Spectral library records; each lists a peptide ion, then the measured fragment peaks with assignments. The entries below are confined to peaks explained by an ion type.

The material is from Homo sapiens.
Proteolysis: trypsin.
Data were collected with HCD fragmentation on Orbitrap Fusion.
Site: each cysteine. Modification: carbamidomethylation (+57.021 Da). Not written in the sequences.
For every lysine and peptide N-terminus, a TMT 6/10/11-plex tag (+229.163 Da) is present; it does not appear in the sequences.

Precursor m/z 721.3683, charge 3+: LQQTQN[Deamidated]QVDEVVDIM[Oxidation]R
101.071 | 18 = immonium Q
175.119 | 23 = y1
215.102 | 8 = int VD
227.066 | 10 = int DE-H2O
230.113 | 12 = int QT
230.170 | 34 = whole tag
244.093 | 44 = int QN[Deamidated]
245.077 | 21 = int DE
343.254 | 27 = b1
344.145 | 10 = int VDE
371.239 | 22 = y3-CH4SO
435.238 | 24 = y3
471.313 | 55 = b2
486.267 | 22 = y4-CH4SO
550.266 | 28 = y4
585.335 | 42 = y5-CH4SO
599.372 | 76 = b3
649.333 | 52 = y5
682.406 | 15 = b4-H2O
684.405 | 34 = y6-CH4SO
700.420 | 60 = b4
748.404 | 27 = y6
811.458 | 9 = b5-NH3
813.447 | 32 = y7-CH4SO
828.480 | 52 = b5
877.446 | 16 = y7
928.474 | 100 = y8-CH4SO
943.506 | 71 = b6
992.472 | 67 = y8
1027.544 | 23 = y9-CH4SO
1043.572 | 10 = a7
1071.562 | 59 = b7
1091.538 | 20 = y9
1170.632 | 12 = b8
1270.621 | 12 = y11-CH4SO
ID confidence: firm, 98%

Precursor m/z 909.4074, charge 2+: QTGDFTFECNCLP
116.071 | 16 = y1
120.081 | 39 = immonium F
133.043 | 25 = immonium C(cam)
229.154 | 8 = y2
230.170 | 28 = whole tag
275.081 | 23 = int CN
277.118 | 14 = int FE
358.229 | 31 = b1
435.110 | 10 = int CNC
459.277 | 10 = b2
631.325 | 49 = b4
778.393 | 44 = b5
851.441 | 7 = a6
861.430 | 39 = b6-H2O
879.441 | 100 = b6
998.515 | 15 = a7
1008.500 | 13 = b7-H2O
1026.510 | 69 = b7
1127.561 | 13 = a8
1155.552 | 97 = b8
1315.579 | 21 = b9
1429.627 | 14 = b10
ID confidence: firm, 99%

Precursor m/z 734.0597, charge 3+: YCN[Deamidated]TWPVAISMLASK
104.053 | 5 = immonium M
136.076 | 8 = immonium Y
159.092 | 14 = immonium W
169.134 | 15 = int PV-CO
197.129 | 13 = int PV
219.080 | 4 = int SM
230.170 | 13 = whole tag
254.150 | 7 = int AIS-H2O
268.165 | 20 = int PVA
272.160 | 4 = int AIS
376.276 | 41 = y1
463.308 | 66 = y2
534.345 | 80 = y3
647.430 | 42 = y4
668.290 | 19 = b3
751.328 | 6 = b4-H2O
769.340 | 30 = b4
778.470 | 16 = y5
865.502 | 30 = y6
927.423 | 8 = a5
937.408 | 7 = b5-H2O
955.417 | 100 = b5
978.586 | 8 = y7
1049.622 | 6 = y8
1123.548 | 4 = a7
1151.540 | 21 = b7
1222.577 | 25 = b8
1335.662 | 3 = b9
1404.682 | 8 = b10-H2O
ID confidence: firm, 98%

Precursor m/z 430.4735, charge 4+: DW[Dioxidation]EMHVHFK
102.055 | 16 = immonium E
104.053 | 12 = immonium M
110.071 | 93 = immonium H
120.081 | 69 = immonium F
209.140 | 25 = int HV-CO
230.170 | 45 = whole tag
237.134 | 21 = int HV
262.175 | 6 = y2^2+
269.107 | 15 = int MH
299.515 | 3 = y5^3+
330.705 | 20 = y3^2+
345.197 | 16 = b1
368.176 | 8 = int MHV
376.275 | 100 = y1
380.139 | 6 = int EMH-H2O
398.148 | 6 = int EMH
448.769 | 9 = y5^2+
480.708 | 16 = b5^2+
514.288 | 6 = y6^2+
523.344 | 62 = y2
535.272 | 10 = a2
563.266 | 34 = b2
660.403 | 46 = y3
664.315 | 25 = a3
692.309 | 36 = b3
759.472 | 10 = y4
795.354 | 6 = a4
823.350 | 32 = b4
960.409 | 15 = b5
1059.480 | 7 = b6
ID confidence: good, 90%